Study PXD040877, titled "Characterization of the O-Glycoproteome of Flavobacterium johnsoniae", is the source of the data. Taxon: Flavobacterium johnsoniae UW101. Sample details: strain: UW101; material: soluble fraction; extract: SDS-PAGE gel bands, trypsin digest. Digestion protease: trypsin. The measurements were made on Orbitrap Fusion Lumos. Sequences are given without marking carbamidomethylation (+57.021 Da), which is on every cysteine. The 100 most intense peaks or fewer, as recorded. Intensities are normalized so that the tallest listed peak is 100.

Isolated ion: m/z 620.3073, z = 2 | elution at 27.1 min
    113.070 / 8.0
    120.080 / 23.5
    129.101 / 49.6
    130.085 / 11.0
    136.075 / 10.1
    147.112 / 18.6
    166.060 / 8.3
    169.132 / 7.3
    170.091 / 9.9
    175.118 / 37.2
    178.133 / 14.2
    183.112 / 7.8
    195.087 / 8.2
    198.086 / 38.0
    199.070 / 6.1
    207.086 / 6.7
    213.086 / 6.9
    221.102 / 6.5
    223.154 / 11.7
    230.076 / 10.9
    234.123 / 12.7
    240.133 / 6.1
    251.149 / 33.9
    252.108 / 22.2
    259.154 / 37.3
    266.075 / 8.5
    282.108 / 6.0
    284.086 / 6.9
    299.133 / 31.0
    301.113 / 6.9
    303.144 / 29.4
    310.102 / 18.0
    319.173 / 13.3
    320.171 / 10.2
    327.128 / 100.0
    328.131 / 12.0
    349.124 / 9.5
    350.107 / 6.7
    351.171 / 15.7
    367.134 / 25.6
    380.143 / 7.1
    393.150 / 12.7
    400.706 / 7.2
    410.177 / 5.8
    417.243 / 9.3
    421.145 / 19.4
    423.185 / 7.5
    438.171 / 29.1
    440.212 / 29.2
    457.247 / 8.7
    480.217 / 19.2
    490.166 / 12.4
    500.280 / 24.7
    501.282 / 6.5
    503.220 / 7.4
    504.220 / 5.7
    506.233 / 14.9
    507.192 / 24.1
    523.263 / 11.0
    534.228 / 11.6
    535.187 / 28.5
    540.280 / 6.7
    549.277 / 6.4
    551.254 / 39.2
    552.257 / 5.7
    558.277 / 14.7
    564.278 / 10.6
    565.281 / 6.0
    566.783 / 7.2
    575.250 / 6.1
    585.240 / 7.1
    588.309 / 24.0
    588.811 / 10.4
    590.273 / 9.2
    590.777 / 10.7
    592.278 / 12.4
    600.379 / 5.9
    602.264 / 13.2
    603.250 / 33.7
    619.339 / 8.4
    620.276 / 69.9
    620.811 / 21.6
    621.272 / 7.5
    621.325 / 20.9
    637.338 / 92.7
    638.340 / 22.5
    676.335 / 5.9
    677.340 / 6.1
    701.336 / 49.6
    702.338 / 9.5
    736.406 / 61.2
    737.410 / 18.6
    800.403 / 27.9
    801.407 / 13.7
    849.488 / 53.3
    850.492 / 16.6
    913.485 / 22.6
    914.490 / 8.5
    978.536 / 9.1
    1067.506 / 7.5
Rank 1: (+26)-NGELVHM(ox)LER
How sure: 75%
Not ruled out: none close
Precursor neutral mass: 1238.600 Da
Assignments:
- 175.12: y1
- 417.24: y3
- 564.28: y4
- 701.34: y5
- 351.17: y5++
- 800.40: y6
- 400.71: y6++
- 913.49: y7
- 457.25: y7++
- 198.09: b2
- 327.13: b3
- 440.21: b4
- 676.34: b6
- 500.28: y4-CH4SO
- 637.34: y5-CH4SO
- 319.17: y5-CH4SO++
- 736.41: y6-CH4SO
- 849.49: y7-CH4SO
- 978.54: y8-CH4SO
- 310.10: b3-NH3
- 423.19: b4-NH3
- 113.07: a1
- 170.09: a2
- 299.13: a3
- 588.31: precursor-CH4SO++
- 328.13: b3 iso1
- 501.28: y4-CH4SO iso1
- 565.28: y4 iso1
- 588.81: precursor-CH4SO++ iso1
- 638.34: y5-CH4SO iso1
- 702.34: y5 iso1
- 737.41: y6-CH4SO iso1
- 801.41: y6 iso1
- 850.49: y7-CH4SO iso1
- 914.49: y7 iso1